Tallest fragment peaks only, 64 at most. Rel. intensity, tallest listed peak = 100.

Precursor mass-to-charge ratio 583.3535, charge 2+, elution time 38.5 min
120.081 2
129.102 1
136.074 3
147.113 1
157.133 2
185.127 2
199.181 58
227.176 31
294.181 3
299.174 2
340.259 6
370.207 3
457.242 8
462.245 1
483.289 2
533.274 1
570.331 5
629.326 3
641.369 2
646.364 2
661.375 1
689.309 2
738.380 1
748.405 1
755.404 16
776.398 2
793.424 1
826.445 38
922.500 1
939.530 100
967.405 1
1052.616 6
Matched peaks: 939.530 (y8), 199.181 (a2), 826.445 (y7), 227.176 (b2), 755.404 (y6), 457.242 (y3), 1052.616 (y9), 340.259 (b3), 570.331 (y4), 136.074 (Y immonium), 294.181 (y2), 370.207 (int. LANA), 299.174 (int. LAN), 185.127 (int. LA), 641.369 (y5), 157.133 (int. LA-CO), 120.081 (F immonium), 922.500 (y8-NH3), 147.113 (y1), 738.380 (y6-NH3), 129.102 (y1-H2O)
Match: LILANALYFK
Match probability: 99%
PTMs: none | Chemical formula: C58H92N12O13 | Theoretical neutral mass: 1164.6907 Da | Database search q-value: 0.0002 | Neutral mass: 1164.692 Da

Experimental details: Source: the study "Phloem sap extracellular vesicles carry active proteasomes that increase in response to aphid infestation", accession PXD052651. The sample was obtained from Cucumis melo var. momordica. Recorded for this sample: material: phloem sap extracellular vesicles. The proteins had been digested by trypsin. Acquisition instrument: TripleTOF 5600.